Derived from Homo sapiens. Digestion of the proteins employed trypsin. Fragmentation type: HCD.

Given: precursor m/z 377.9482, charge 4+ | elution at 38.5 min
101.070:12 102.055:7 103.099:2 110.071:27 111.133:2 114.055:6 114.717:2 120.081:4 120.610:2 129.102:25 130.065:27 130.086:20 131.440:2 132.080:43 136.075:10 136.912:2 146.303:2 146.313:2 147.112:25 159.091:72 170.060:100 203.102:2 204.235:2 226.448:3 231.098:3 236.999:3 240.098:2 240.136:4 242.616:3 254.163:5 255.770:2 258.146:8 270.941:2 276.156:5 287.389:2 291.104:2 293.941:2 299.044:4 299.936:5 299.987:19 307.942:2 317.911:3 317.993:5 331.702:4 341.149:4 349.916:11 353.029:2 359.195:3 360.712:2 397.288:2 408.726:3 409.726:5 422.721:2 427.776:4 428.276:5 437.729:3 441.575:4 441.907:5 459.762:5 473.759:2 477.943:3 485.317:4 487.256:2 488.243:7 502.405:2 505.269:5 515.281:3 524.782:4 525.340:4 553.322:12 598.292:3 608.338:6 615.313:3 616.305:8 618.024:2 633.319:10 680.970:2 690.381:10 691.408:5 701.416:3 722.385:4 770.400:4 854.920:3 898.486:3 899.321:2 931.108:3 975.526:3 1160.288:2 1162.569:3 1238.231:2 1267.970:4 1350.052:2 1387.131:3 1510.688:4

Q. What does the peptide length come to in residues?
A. 11 amino acid residues.

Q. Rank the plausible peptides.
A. WPRWLHQQTEK [almost certain, 99%]

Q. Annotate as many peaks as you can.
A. 147.112 [y1], 276.156 [y2], 505.269 [y4], 633.319 [y5], 441.575 [y10^3], 129.102 [y1-H2O], 130.086 [y1-NH3], 258.146 [y2-H2O], 359.195 [y3-H2O], 487.256 [y4-H2O], 488.243 [y4-NH3], 615.313 [y5-H2O], 616.305 [y5-NH3], 722.385 [b5-NH3], 553.322 [internal PRWL], 690.381 [internal PRWLH], 101.070 [immonium Q], 102.055 [immonium E], 110.071 [immonium H], 159.091 [immonium W], 441.907 [y10^3 13C]

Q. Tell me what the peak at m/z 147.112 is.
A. m/z 147.112 corresponds to y1, i.e. the last residue (K), charge 1+.

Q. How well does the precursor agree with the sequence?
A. Calculation gives m/z 377.9494, hence an error of -3.1 ppm.

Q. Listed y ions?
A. y1, y2, y4, y5 and y10.

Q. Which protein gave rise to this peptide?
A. UDP-glucose:glycoprotein glucosyltransferase 1 (UGGT1, Q9NYU2), residues 1321 to 1331.